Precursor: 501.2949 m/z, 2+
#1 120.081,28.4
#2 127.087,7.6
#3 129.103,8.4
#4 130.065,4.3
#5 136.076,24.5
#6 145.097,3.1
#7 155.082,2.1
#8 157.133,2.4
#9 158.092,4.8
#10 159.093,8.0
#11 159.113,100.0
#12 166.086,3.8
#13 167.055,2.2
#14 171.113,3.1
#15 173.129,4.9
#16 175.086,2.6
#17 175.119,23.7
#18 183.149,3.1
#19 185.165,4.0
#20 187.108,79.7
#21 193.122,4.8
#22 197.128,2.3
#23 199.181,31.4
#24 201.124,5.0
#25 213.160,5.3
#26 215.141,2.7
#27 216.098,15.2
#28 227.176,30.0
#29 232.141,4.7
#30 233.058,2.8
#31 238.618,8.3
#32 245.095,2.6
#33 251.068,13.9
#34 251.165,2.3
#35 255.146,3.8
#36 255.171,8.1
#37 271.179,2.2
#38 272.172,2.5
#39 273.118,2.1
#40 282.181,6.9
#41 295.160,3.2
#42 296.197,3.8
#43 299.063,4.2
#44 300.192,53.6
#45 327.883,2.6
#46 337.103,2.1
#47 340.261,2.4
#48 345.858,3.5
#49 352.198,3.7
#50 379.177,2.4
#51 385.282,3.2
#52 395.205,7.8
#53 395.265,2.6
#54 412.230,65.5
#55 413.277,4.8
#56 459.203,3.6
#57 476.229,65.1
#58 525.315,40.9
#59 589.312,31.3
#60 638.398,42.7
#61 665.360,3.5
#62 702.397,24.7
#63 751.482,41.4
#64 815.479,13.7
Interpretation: SVLLLPM[Oxidation]GR
Reliability: secure
Close rivals: none
Calculated monoisotopic mass: 1000.5739 Da
Matched intensity: 77%
Bonds covered: 7 of 8
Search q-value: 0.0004
Protein match: CNDP dipeptidase 2 (PTSG_10206, F2UQL9)
Position in protein: 439-447
Peak assignments: a2 (159.113) | b2 (187.108) | y4-CH4SO (412.230) | y4 (476.229) | b3 (300.192) | y6-CH4SO (638.398) | y7-CH4SO (751.482) | y5-CH4SO (525.315) | internal LL-CO (199.181) | y5 (589.312) | internal LL (227.176) | y6 (702.397) | y1 (175.119) | y7 (815.479) | y4 2+ (238.618) | b3-H2O (282.181) | internal VL (213.160) | y1-NH3 (158.092) | b4 (413.277) | y2 (232.141) | internal VL-CO (185.165) | y4-NH3 (459.203) | a4 (385.282) | y5 2+ (295.160) | b4-H2O (395.265) | internal PM[Oxidation] (245.095) | internal LLL (340.261) | y3 (379.177)

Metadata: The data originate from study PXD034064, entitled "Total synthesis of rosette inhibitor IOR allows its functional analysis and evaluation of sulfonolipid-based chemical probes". Proteins were digested with trypsin.